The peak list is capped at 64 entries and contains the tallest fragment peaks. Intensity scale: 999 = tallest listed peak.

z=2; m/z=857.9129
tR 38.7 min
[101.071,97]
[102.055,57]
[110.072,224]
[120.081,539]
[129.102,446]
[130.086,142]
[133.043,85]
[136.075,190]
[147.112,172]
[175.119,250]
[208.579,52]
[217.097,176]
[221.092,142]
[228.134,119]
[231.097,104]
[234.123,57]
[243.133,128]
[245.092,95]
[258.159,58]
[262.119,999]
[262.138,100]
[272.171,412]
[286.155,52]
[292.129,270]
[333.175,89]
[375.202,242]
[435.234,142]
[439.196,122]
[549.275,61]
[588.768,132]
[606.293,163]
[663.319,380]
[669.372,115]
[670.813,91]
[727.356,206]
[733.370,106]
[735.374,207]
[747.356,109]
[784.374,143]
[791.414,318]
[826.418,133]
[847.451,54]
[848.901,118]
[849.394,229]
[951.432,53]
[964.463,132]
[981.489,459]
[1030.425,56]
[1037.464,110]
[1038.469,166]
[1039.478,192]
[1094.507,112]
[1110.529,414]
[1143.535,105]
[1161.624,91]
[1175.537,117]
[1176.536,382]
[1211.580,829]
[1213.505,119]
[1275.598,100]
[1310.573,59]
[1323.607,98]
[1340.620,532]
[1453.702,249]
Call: FNLETEW[Trp->Kynurenin]KNNYPR, 90%
Modifications: oxidation to kynurenine on W7
Formula: C77H111N21O24
Calculated mass: 1713.8111 Da
Mass error: +0.1 ppm
Protein: Dynamin-like GTPase OPA1, mitochondrial (OPA1, O60313)
Position in protein: 572-584
Protein's organism: Homo sapiens
Neutral mass: 1713.811 Da
Residues whose order the peaks leave open: none
Interpreted peaks: 175.119 = y1, 272.171 = y2, 435.234 = y3, 549.275 = y4, 663.319 = y5, 791.414 = y6, 981.489 = y7, 1110.529 = y8, 1211.580 = y9, 606.293 = y9++, 1340.620 = y10, 670.813 = y10++, 1453.702 = y11, 727.356 = y11++, 784.374 = y12++, 262.119 = b2, 375.202 = b3, 964.463 = y7-NH3, 245.092 = b2-NH3, 234.123 = a2, 848.901 = p-H2O++, 849.394 = p-NH3++, 228.134 = int. NL, 231.097 = int. ET, 243.133 = int. LE, 102.055 = imm. E, 120.081 = imm. F, 136.075 = imm. Y

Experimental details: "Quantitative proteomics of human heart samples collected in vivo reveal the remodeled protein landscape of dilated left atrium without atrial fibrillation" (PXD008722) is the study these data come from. Sample organism: Homo sapiens. The proteins had been digested by trypsin. Measured on Q Exactive (HCD).